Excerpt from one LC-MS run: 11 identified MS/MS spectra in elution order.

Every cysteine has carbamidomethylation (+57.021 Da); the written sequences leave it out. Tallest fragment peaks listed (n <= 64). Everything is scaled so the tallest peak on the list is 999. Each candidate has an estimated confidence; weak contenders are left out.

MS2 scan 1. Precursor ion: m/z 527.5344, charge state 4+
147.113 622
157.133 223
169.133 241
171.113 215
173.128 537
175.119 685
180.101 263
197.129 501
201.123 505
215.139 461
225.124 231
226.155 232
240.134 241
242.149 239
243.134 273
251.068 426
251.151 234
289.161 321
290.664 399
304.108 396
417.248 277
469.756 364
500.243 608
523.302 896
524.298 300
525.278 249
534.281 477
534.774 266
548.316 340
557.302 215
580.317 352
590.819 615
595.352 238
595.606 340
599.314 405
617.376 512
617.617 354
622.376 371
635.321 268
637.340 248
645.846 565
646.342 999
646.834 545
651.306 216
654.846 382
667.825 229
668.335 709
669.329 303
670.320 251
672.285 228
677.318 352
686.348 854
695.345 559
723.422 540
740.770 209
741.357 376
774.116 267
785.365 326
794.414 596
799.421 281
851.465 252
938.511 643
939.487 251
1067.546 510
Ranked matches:
#1 KQNEVSIQLESQTVGYRK | 99%
Modifications: none | Chemical formula: C90H151N27O31 | Mass error: +0.7 ppm
Assignments: 147.113 y1; 173.128 internal-SI-CO; 201.123 internal-SI; 215.139 internal-LE-CO; 225.124 internal-LE-H2O; 240.134 b2-NH3; 242.149 internal-IQ; 243.134 internal-LE; 469.756 y8 2+; 500.243 b4; 523.302 y4; 525.278 y9-H2O 2+; 534.281 y9 2+; 590.819 y10 2+; 599.314 b5; 622.376 y5; 645.846 y11-H2O 2+; 646.342 y11-NH3 2+; 654.846 y11 2+; 668.335 b6-H2O; 669.329 b6-NH3; 686.348 b6; 723.422 y6; 799.421 b7; 851.465 y7; 938.511 y8; 1067.546 y9

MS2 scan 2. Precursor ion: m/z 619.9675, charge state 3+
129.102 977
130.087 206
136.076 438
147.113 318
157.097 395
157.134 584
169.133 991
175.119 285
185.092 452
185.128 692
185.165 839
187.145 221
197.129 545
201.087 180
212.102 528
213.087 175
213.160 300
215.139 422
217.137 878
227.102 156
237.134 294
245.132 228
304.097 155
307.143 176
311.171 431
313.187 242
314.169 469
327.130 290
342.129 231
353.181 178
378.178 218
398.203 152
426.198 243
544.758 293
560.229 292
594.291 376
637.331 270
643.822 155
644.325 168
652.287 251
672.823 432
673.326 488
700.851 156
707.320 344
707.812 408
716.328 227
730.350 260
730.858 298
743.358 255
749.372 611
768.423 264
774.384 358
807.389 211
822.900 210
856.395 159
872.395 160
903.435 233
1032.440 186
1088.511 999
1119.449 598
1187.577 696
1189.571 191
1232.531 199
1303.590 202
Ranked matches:
#1 LAEIQAISCEHEVACK | 99%
Modifications: only the fixed ones | Chemical formula: C77H128N22O27S2 | Mass error: +2.5 ppm
Assignments: 129.102 y1-H2O; 130.087 y1-NH3; 147.113 y1; 157.134 a2; 185.128 b2; 307.143 y2; 313.187 internal-IQA; 314.169 b3; 378.178 y3; 560.229 y9 2+; 652.287 y11 2+; 707.320 y12-H2O 2+; 707.812 y12-NH3 2+; 716.328 y12 2+; 743.358 y6; 856.395 b15 2+; 872.395 y7; 1032.440 y8; 1119.449 y9; 1232.531 y10; 1303.590 y11
Apparently also in the isolation window: IMDPNVVGQEHYEVAR/3 at m/z 619.64, with 175.119 y1; 245.132 b2; 637.331 y5; 774.384 y6; 903.435 y7; 1088.511 y9; 1187.577 y10

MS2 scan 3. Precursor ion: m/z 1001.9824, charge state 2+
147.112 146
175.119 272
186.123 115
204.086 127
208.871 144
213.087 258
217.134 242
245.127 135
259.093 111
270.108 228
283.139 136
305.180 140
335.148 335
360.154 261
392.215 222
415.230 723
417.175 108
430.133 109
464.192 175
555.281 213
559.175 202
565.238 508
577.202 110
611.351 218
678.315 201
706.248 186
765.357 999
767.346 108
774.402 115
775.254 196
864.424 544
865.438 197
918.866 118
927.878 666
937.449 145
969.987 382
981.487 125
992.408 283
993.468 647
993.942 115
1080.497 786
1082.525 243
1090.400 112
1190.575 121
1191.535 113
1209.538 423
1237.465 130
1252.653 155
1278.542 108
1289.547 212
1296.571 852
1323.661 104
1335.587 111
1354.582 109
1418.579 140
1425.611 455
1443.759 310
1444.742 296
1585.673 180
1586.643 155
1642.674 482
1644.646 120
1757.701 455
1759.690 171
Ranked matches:
#1 KLTELESEM[Oxidation]EEIYSTGK | 90%
Modifications: oxidation on M9 | Chemical formula: C85H139N19O34S | Mass error: +2.5 ppm
Assignments: 147.112 y1; 186.123 y2-H2O; 305.180 y3; 392.215 y4; 555.281 y5; 993.468 p-NH3 2+; 1289.547 y11; 1335.587 b11; 1418.579 y12
Apparently also in the isolation window: FPDGCESESEVSLTECR/2 at m/z 1001.41, with 175.119 y1; 245.127 b2; 335.148 y2; 360.154 b3; 417.175 b4; 464.192 y3; 565.238 y4; 577.202 b5; 706.248 b6; 765.357 y6; 864.424 y7; 1080.497 y9; 1209.538 y10; 1237.465 b11; 1296.571 y11; 1425.611 y12

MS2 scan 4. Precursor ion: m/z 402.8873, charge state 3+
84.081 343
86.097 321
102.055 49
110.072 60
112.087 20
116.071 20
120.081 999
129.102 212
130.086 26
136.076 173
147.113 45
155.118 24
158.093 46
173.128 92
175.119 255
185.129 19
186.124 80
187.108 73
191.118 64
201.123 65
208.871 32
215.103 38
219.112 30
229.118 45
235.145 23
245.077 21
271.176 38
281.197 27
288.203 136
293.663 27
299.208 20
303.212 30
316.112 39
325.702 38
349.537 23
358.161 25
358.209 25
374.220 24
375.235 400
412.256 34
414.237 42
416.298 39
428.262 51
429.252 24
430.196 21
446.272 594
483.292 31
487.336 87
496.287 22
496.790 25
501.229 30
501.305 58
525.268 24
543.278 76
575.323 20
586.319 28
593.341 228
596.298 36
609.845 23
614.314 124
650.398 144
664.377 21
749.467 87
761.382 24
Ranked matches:
#1 GKIDEAFASLR | 99%
Modifications: none | Chemical formula: C53H87N15O17 | Mass error: -0.3 ppm
Assignments: 84.081 K-NH3 immonium; 86.097 L/I immonium; 102.055 E immonium; 112.087 R-NH3 immonium; 120.081 F immonium; 158.093 y1-NH3; 173.128 internal-SL-CO; 175.119 y1; 186.124 b2; 191.118 internal-AF-CO; 201.123 internal-SL; 219.112 internal-AF; 229.118 internal-ID; 245.077 internal-DE; 271.176 y2-NH3; 281.197 b3-H2O; 288.203 y2; 299.208 b3; 316.112 internal-DEA; 358.161 internal-IDE; 358.209 y3-NH3; 375.235 y3; 414.237 b4; 428.262 y4-H2O; 446.272 y4; 525.268 b5-H2O; 543.278 b5; 586.319 a6; 593.341 y5; 596.298 b6-H2O; 614.314 b6; 664.377 y6; 761.382 b7

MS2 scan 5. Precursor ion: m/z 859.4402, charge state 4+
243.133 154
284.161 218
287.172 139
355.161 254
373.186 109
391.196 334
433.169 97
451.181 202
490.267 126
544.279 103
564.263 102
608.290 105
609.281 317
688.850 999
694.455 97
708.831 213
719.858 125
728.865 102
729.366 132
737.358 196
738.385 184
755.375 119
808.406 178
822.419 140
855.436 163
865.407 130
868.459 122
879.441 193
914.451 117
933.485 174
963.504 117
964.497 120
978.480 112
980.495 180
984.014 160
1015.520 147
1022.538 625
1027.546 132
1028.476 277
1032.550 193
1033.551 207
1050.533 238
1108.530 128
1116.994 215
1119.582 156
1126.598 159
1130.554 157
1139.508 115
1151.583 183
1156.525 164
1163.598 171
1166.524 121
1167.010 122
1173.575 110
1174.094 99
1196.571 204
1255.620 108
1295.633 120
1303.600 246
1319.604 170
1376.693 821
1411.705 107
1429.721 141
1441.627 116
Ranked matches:
#1 EEPLKLEITSDNSLGVSFVPQEPGEHQISVR | 90%
Modifications: none | Chemical formula: C150H240N40O52 | Mass error: -1.4 ppm
Assignments: 355.161 internal-PQE; 391.196 internal-GVSF; 688.850 y12 2+; 694.455 internal-PLKLEI; 719.858 b13-H2O 2+; 728.865 b13 2+; 729.366 b13 2+ iso1; 738.385 y13 2+; 822.419 b7-NH3; 855.436 y15 2+; 868.459 y7; 933.485 y17 2+; 980.495 b18 2+; 1022.538 y9; 1033.551 y19 2+; 1151.583 y10; 1376.693 y12

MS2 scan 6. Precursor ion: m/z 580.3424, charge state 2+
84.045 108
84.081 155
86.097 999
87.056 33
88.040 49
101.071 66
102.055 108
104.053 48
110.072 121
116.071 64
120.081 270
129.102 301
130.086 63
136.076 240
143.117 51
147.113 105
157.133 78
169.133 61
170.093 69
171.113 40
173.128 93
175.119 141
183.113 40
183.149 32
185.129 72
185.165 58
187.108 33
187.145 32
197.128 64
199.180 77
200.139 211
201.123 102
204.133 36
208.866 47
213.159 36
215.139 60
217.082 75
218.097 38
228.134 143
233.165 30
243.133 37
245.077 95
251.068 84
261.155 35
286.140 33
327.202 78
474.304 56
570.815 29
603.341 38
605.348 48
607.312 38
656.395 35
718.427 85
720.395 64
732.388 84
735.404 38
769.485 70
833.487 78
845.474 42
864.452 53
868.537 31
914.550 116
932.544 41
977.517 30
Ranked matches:
#1 NLVILLEM[Oxidation]AK | 99%
Modifications: oxidation on M8 | Chemical formula: C52H94N12O15S | Mass error: +1.7 ppm
Assignments: 84.045 E-H2O immonium; 84.081 K-NH3 immonium; 86.097 L/I immonium; 87.056 a1; 102.055 E immonium; 104.053 M immonium; 129.102 y1-H2O; 130.086 y1-NH3; 147.113 y1; 200.139 a2; 201.123 y2-NH3; 228.134 b2; 327.202 b3; 607.312 y5; 656.395 y6-CH4SO; 720.395 y6; 769.485 y7-CH4SO; 833.487 y7; 932.544 y8

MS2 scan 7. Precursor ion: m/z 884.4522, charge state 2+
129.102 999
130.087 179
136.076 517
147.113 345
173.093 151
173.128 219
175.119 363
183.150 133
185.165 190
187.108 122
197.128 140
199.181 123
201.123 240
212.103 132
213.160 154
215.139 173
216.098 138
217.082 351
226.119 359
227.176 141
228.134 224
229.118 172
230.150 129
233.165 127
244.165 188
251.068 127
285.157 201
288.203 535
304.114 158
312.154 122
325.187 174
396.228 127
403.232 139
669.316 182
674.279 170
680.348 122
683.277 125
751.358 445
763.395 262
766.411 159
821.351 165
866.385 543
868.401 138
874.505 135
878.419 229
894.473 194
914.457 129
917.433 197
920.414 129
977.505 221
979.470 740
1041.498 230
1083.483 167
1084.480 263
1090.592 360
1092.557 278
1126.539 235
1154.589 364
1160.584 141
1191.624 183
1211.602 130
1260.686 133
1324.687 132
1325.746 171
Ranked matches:
#1 SEINGILM[Oxidation]QTYVDLR | 99%
Modifications: oxidation on M8 | Chemical formula: C76H126N20O26S | Mass error: +1.4 ppm
Assignments: 136.076 Y immonium; 175.119 y1; 217.082 b2; 285.157 internal-ING; 288.203 y2; 312.154 b3-H2O; 403.232 y3; 766.411 y6; 894.473 y7; 977.505 y8-CH4SO; 1041.498 y8; 1090.592 y9-CH4SO; 1154.589 y9; 1324.687 y11

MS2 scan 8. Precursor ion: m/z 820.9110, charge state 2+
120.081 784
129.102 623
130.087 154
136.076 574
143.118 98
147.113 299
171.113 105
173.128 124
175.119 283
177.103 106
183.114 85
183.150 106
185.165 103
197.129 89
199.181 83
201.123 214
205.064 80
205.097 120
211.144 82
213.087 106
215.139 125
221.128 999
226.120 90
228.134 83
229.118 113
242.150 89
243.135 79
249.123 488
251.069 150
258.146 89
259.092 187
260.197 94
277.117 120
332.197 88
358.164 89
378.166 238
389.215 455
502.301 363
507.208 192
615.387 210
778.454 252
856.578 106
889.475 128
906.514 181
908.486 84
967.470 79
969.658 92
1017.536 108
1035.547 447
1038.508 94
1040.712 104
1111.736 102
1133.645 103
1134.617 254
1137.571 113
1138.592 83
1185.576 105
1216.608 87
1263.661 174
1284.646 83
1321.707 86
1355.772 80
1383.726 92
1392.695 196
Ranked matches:
#1 TFEEVEQYILGGQK | 99%
Modifications: none | Chemical formula: C74H113N17O25 | Mass error: -1.2 ppm
Assignments: 120.081 F immonium; 129.102 y1-H2O; 130.087 y1-NH3; 136.076 Y immonium; 143.118 internal-LG-CO; 147.113 y1; 171.113 internal-LG; 201.123 internal-EV-CO; 221.128 a2; 228.134 internal-LGG; 229.118 internal-EV; 249.123 b2; 258.146 y2-NH3; 259.092 internal-EE; 277.117 internal-FE; 332.197 y3; 358.164 internal-EEV; 378.166 b3; 389.215 y4; 502.301 y5; 507.208 b4; 615.387 y6; 778.454 y7; 889.475 y8-NH3; 906.514 y8; 1017.536 y9-H2O; 1035.547 y9; 1134.617 y10; 1263.661 y11; 1392.695 y12

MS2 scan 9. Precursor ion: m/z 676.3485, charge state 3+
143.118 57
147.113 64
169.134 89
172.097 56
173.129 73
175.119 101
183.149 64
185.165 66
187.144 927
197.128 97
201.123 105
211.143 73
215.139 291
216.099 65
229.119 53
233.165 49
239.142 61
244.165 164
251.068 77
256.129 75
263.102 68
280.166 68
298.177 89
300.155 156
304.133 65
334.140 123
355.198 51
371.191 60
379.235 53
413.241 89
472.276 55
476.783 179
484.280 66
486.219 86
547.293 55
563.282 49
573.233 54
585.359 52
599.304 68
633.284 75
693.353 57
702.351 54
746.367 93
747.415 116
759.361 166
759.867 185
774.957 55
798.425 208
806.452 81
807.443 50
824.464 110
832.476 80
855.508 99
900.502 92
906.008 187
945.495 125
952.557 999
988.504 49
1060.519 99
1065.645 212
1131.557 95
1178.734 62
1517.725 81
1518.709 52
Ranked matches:
#1 IPVTVPSAMADFPHELFR | 90%
Modifications: none | Chemical formula: C94H143N23O25S | Mass error: -5.4 ppm
Assignments: 175.119 y1; 183.149 a2; 211.143 b2; 547.293 y4-NH3; 759.361 y13 2+; 759.867 y13 2+ iso1; 798.425 y6; 945.495 y7; 1060.519 y8; 1131.557 y9; 1517.725 y13

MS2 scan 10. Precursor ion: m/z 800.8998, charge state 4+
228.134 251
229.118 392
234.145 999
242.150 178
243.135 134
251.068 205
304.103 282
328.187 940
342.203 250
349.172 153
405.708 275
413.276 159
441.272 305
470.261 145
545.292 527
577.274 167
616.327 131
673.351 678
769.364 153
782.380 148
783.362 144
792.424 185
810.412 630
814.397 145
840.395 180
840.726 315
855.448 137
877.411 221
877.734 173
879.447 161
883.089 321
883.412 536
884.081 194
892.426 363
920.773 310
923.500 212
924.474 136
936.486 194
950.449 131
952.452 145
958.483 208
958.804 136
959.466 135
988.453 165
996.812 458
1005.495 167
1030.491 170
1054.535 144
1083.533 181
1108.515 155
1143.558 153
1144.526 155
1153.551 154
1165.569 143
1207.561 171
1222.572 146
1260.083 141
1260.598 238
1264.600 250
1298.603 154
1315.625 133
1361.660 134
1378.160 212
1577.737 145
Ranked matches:
#1 LVDLLQTLGDRFSDAEIDEM[Oxidation]LHGAPVDSK | 90%
Modifications: oxidation on M20 | Chemical formula: C138H222N36O49S | Mass error: -0.2 ppm
Assignments: 229.118 internal-DL; 234.145 y2; 242.150 internal-LQ; 243.135 internal-EI; 328.187 b3; 342.203 internal-DLL; 349.172 y3; 405.708 y8 2+; 413.276 a4; 441.272 b4; 470.261 internal-DLLQ; 545.292 y5; 616.327 y6; 673.351 y7; 810.412 y8; 814.397 y15 2+; 840.395 y23 3+; 840.726 y23 3+ iso1; 883.089 y24 3+; 920.773 y25 3+; 923.500 y9; 958.483 y26 3+; 996.812 y27 3+; 1144.526 y21-NH3 2+; 1260.083 y23 2+; 1264.600 b22 2+; 1315.625 y24-NH3 2+

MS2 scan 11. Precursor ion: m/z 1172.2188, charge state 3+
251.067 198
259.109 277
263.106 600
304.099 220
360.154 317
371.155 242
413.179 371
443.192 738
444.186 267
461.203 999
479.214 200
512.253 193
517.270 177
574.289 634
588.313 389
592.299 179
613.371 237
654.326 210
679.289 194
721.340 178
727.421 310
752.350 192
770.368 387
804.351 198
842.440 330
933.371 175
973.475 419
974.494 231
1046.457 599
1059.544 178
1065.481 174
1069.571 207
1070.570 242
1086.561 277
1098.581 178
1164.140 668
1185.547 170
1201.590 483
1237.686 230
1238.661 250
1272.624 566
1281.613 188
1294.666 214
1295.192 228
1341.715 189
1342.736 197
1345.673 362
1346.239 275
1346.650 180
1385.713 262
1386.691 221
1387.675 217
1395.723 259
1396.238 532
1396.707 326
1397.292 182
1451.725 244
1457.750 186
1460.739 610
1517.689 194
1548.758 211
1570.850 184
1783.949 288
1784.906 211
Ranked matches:
#1 FFHEEQDLPTTTYDIEYLADLMDNPDLIR | 90%
Modifications: none | Chemical formula: C158H232N36O53S | Mass error: +1.7 ppm
Assignments: 592.299 y10-H2O 2+; 613.371 y5; 727.421 y6; 842.440 y7; 933.371 b7; 973.475 y8; 1046.457 b8; 1065.481 b17 2+; 1086.561 y9; 1201.590 y10; 1272.624 y11; 1385.713 y12; 1548.758 y13

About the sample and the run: The sample analysed here came from Pocillopora acuta. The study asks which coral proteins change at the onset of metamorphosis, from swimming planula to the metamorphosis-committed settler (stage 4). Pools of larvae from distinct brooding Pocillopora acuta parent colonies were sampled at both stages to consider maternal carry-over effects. Conditions of this sample: material: whole larvae (pool of 10); time: planula larva. Cleaved with trypsin. The spectra come from Q Exactive HF, and fragmentation was by HCD.